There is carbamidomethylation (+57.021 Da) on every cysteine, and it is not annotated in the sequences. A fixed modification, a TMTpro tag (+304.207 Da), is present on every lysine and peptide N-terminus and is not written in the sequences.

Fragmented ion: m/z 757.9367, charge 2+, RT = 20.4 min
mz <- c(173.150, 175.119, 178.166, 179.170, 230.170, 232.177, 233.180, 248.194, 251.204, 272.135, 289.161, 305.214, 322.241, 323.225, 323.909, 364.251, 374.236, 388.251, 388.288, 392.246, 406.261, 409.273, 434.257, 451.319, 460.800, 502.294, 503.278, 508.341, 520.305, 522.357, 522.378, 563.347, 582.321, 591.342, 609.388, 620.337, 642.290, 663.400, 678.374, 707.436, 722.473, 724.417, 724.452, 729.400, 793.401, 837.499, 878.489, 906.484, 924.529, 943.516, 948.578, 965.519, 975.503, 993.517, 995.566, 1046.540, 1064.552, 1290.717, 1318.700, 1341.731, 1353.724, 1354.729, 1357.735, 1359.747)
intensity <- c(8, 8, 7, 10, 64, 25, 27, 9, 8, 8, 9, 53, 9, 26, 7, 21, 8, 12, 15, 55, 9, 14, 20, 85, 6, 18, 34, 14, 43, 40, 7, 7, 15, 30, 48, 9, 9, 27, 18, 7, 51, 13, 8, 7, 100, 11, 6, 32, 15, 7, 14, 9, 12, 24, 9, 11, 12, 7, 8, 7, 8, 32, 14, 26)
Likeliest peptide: SQASDLSAK
Match confidence: firm, 99%
PTMs: only the fixed ones; Formula: C52[13C]14H113N13[15N]4O22; Matched intensity: 58%; Measured neutral mass: 1513.859 Da
Annotated peaks: {"b5": 793.401, "y1": 451.319, "b1": 392.246, "intact tag": 305.214, "y4": 722.473, "y3": 609.388, "b2": 520.305, "y2": 522.357, "b2-NH3": 503.278, "b6": 906.484, "b3": 591.342, "b7": 993.517, "a1": 364.251, "b4": 678.374, "b2-H2O": 502.294, "y6": 924.529, "b7-H2O": 975.503, "b8": 1064.552, "b8-H2O": 1046.540, "y5": 837.499, "y7": 995.566, "a7": 965.519, "a3": 563.347, "a6": 878.489}

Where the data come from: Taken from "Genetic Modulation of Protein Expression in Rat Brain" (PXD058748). Material from Rattus norvegicus was analysed. Experimental condition: material: whole brain. Protein cleavage by trypsin. The instrument was Orbitrap Fusion, and the fragmentation method was HCD.